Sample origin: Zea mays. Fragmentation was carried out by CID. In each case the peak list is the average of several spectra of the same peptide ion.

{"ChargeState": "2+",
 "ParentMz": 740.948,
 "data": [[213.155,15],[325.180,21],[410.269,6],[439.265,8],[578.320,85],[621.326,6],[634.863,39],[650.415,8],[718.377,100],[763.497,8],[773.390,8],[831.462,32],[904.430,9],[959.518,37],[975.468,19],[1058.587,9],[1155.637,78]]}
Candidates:
#1 VIIPVQLPSYVPR (secure, 99%)
PTMs: none | Elemental formula: C71H117N17O17 | Residues whose order the peaks leave open: V1-I2, S9-R13
Annotation: 213.155 [b2], 325.180 [internal PVQ], 578.320 [y10²⁺], 621.326 [y5], 634.863 [y11²⁺], 650.415 [b6], 718.377 [y6], 763.497 [b7], 831.462 [y7], 959.518 [y8], 1058.587 [y9], 1155.637 [y10]